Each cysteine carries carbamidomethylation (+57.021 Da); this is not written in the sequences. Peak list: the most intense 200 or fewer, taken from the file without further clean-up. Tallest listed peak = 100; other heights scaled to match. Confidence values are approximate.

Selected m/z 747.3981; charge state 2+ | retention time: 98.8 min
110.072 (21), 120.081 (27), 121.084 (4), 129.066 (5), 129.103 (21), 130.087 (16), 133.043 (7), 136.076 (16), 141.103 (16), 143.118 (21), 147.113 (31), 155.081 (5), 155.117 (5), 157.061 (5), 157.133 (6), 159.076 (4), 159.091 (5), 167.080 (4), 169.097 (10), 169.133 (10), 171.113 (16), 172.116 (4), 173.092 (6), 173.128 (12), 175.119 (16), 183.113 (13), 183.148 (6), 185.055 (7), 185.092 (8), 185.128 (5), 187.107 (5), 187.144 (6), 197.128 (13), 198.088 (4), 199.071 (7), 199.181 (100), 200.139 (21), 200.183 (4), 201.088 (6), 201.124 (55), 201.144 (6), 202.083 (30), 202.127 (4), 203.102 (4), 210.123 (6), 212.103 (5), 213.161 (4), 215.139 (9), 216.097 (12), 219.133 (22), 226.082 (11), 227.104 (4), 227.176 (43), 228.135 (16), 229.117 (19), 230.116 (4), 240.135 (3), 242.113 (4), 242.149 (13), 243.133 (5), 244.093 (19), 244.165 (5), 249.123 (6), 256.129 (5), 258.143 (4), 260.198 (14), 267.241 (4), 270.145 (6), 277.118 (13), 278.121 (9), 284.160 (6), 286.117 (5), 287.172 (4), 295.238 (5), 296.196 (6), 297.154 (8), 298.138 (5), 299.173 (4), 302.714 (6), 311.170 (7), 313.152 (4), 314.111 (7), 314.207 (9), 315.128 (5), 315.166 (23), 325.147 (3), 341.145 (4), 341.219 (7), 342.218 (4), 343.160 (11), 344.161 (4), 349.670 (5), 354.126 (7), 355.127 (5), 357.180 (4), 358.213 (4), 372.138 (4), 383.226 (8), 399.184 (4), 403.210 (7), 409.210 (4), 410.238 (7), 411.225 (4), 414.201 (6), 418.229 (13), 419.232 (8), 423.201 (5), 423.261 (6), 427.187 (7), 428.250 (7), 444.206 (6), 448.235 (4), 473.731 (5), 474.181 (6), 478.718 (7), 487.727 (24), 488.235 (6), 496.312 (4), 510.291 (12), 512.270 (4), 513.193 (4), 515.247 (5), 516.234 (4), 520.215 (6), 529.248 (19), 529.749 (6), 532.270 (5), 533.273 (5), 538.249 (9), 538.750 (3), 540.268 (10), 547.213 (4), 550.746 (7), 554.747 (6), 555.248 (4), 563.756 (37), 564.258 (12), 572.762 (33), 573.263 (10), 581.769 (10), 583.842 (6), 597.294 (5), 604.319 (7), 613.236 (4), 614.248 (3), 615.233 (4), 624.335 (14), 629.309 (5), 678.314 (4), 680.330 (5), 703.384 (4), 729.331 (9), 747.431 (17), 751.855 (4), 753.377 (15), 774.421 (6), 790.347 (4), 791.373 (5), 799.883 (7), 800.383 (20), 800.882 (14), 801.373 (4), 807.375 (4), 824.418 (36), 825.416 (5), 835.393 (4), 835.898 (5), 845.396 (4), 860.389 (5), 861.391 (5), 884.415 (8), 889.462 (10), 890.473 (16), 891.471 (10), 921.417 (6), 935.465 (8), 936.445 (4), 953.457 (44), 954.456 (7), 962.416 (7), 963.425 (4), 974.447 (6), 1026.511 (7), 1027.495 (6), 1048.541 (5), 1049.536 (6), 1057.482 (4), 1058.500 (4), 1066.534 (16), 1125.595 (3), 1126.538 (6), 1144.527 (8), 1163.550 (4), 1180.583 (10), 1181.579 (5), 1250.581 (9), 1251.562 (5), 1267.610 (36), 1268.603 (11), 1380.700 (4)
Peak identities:
| m/z | ion |
|---|---|
| 147.113 | y1 +K |
| 260.198 | y2 +I |
| 423.261 | y3 +Y |
| 510.291 | y4 +S |
| 624.335 | y5 +N |
| 753.377 | y6 +E |
| 824.418 | y7 +A |
| 953.457 | y8 +E |
| 1066.534 | y9 +L |
| 1180.583 | y10 +N |
| 1267.610 | y11 +S |
| 1380.700 | y12 +L |
| 227.176 | b2 +IL |
| 314.207 | b3 +S |
| 428.250 | b4 +N |
| 129.103 | y1-H2O |
| 130.087 | y1-NH3 |
| 1048.541 | y9-H2O |
| 1163.550 | y10-NH3 |
| 1250.581 | y11-NH3 |
| 296.196 | b3-H2O |
| 410.238 | b4-H2O |
| 411.225 | b4-NH3 |
| 199.181 | a2 |
| 297.154 | LSN-H2O internal |
| 315.128 | AEN internal |
| 315.166 | LSN internal |
| 444.206 | SNLE internal |
| 136.076 | imm(Y) |
| 200.183 | a2 isotope |
| 825.416 | y7 isotope |
| 954.456 | y8 isotope |
| 1049.536 | y9-H2O isotope |
| 1181.579 | y10 isotope |
| 1268.603 | y11 isotope |
Rank 1: ILSNLEAENSYIK
Probability: 0.99
Competing matches: nothing close
PTMs: none
Mass error: +2.9 ppm
Explained intensity: 30%
Backbone bonds with an ion: 12 of 12
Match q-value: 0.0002
Taxon: Caenorhabditis elegans

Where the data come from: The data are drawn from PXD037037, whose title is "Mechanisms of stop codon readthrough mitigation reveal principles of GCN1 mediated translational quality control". The study's record names Caenorhabditis elegans and Homo sapiens. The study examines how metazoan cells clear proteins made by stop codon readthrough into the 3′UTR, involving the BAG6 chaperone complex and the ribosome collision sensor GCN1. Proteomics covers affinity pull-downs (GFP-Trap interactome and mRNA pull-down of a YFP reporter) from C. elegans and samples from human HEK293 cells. The peptides result from digestion with trypsin. Tandem mass spectra were obtained on Q Exactive HF by means of HCD fragmentation.